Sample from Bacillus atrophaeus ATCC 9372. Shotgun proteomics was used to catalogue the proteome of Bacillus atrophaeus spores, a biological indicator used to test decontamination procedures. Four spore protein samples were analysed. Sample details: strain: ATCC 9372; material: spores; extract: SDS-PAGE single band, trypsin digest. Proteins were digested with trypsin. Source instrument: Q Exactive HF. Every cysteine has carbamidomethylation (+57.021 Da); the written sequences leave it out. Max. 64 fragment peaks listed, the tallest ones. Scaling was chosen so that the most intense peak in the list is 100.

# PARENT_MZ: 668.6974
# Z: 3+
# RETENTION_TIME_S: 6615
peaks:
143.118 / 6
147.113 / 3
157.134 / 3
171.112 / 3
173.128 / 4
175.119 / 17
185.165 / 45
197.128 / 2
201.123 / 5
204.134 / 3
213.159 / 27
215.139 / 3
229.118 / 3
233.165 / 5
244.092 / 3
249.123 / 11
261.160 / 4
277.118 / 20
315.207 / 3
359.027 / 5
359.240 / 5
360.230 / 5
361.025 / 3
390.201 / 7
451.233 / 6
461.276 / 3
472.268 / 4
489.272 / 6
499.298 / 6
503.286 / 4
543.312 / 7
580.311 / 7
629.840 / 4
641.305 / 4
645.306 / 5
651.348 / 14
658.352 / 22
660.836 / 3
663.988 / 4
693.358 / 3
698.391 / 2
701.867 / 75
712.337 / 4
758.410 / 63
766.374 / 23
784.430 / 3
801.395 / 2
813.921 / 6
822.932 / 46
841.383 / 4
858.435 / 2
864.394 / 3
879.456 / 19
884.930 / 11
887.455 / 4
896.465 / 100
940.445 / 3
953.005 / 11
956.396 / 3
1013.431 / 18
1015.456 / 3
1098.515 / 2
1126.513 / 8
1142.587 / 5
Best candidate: VLFEISGVSEEVAREALR (0.99)
Modified residues: none; Calculated monoisotopic mass: 2003.0688 Da; Explained intensity: 74%; Cleavages seen: 11 of 17; Protein: Large ribosomal subunit protein uL16 (rplP, A0ABN3ZGY1); Residues: 102-119; Organism: Bacillus atrophaeus; Precursor neutral mass: 2003.070 Da; Residues whose order the peaks leave open: S9-E10, E11-E15, A16-L17
Peak identities:
143.118	internal-VA-CO
171.112	internal-VA
173.128	internal-IS-CO
175.119	y1
185.165	a2
201.123	internal-IS
213.159	b2
229.118	internal-EV
233.165	internal-LF-CO
249.123	internal-FE-CO
261.160	internal-LF
277.118	internal-FE
359.240	y3
360.230	b3
390.201	internal-LFE
461.276	a4
472.268	y8(2+)
489.272	b4
503.286	internal-LFEI
580.311	y10(2+)
629.840	y11(2+)
658.352	y12(2+)
693.358	y13-NH3(2+)
698.391	y6-NH3
701.867	y13(2+)
758.410	y14(2+)
813.921	y15-H2O(2+)
822.932	y15(2+)
887.455	y16-H2O(2+)
896.465	y16(2+)
953.005	y17(2+)
1142.587	y10-NH3